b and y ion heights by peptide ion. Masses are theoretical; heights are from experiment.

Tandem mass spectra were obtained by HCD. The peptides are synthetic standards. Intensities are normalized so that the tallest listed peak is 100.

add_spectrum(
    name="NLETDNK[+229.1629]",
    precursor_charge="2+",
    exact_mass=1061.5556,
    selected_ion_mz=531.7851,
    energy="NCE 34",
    mz=np.array([228.134,357.177,376.276,490.319,605.346,706.393,835.436]),
    rel=np.array([45,18,41,55,48,100,71]),
    ion=["b2","b3","y1","y2","y3","y4","y5"]
)

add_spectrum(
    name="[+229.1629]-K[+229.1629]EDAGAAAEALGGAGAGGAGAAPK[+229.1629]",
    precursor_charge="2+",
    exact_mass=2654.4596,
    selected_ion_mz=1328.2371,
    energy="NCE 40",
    mz=np.array([376.276,473.328,544.366,587.428,615.403,672.424,716.471,771.930,800.441,831.498,835.959,857.504,864.470,902.535,928.541,959.556,985.563,1021.039,1030.593,1056.600,1101.630,1113.621,1170.643,1172.668,1283.727,1301.710,1354.764,1372.747,1485.831,1542.853,1599.874]),
    rel=np.array([22,100,19,17,4,11,9,5,6,49,2,7,2,7,3,10,5,2,17,2,13,3,6,11,3,19,3,13,5,2,3]),
    ion=["y1","y2","y3","b1","y4","y5","b2","b12^2","b13^2","b3","b14^2","y8","b15^2","b4","y9","b5","y10","b20^2","b6","y11","b7","y12","y13","b8","y14","b9","y15","b10","b11","b12","b13"]
)

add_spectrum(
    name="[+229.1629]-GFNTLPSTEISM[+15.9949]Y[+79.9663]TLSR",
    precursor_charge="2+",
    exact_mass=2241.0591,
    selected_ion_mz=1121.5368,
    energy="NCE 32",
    mz=np.array([175.119,262.151,287.192,375.235,434.260,476.283,548.303,649.351,719.312,762.435,946.520,953.380,1047.567,1066.464,1176.610,1289.694,1376.726,1480.639,1593.723]),
    rel=np.array([19,6,12,6,12,6,19,48,3,100,5,4,4,5,10,11,4,26,3]),
    ion=["y1","y2","b1","y3","b2","y4","b3","b4","y5","b5","b7","y7","b8","y8","b9","b10","b11","y12","y13"]
)

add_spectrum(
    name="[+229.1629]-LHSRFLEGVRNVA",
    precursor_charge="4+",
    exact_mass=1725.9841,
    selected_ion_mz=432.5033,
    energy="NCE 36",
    mz=np.array([189.123,240.660,241.820,284.176,290.843,328.538,343.254,362.227,371.552,390.559,435.761,459.267,475.616,480.313,492.303,513.630,556.824,558.336,585.335,615.357,624.346,634.869,692.876,744.400]),
    rel=np.array([1,6,2,1,3,2,15,23,3,2,10,14,73,5,12,100,13,4,21,16,8,10,1,3]),
    ion=["y2","b2^2","b4^3","b3^2","b5^3","b6^3","b1","b4^2","b7^3","b8^3","b5^2","y4","b10^3","b2","b6^2","b11^3","b7^2","y5","b8^2","y6","y11^2","b9^2","y12^2","y7"]
)

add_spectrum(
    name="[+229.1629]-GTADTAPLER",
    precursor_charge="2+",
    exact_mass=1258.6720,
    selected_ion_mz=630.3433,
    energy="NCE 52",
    mz=np.array([175.119,287.192,304.162,388.239,417.246,459.276,514.298,574.303,585.336,675.351,686.383,746.388,801.410,872.447]),
    rel=np.array([100,18,9,20,3,19,15,92,7,30,16,13,1,1]),
    ion=["y1","b1","y2","b2","y3","b3","y4","b4","y5","b5","y6","b6","y7","y8"]
)

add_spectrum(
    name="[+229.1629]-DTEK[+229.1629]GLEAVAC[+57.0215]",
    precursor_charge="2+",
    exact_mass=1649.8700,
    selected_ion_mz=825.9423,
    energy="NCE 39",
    mz=np.array([179.048,250.086,345.197,446.245,495.287,551.829,575.287,616.350,651.869,701.403,736.922,932.545,989.567,1102.651,1231.693,1302.731]),
    rel=np.array([28,11,20,7,18,24,13,100,49,15,5,1,3,2,4,2]),
    ion=["y1","y2","b1","b2","b5^2","b6^2","b3","b7^2","b8^2","b9^2","b10^2","b4","b5","b6","b7","b8"]
)

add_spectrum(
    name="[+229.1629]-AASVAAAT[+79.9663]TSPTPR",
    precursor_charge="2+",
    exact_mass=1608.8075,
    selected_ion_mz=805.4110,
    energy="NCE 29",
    mz=np.array([175.119,272.172,301.207,372.244,459.276,470.272,557.304,558.345,629.382,658.352,700.419,771.456,1052.477,1053.518,1435.703]),
    rel=np.array([27,21,25,28,28,51,27,37,31,100,31,18,8,7,9]),
    ion=["y1","y2","b1","b2","b3","y4","y5","b4","b5","y6","b6","b7","y10","b9","b13"]
)

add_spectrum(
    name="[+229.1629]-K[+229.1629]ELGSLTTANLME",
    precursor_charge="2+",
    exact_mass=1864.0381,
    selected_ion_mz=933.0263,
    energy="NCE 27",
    mz=np.array([148.060,279.101,392.185,506.228,543.850,587.428,594.374,644.897,680.416,716.471,737.438,793.980,829.555,859.500,886.576,973.608,1086.692,1187.740,1288.788,1359.825,1473.868,1586.952]),
    rel=np.array([1,7,2,1,3,2,7,13,25,2,100,94,2,32,1,2,3,3,2,3,2,1]),
    ion=["y1","y2","y3","y4","b6^2","b1","b7^2","b8^2","b9^2","b2","b10^2","b11^2","b3","b12^2","b4","b5","b6","b7","b8","b9","b10","b11"]
)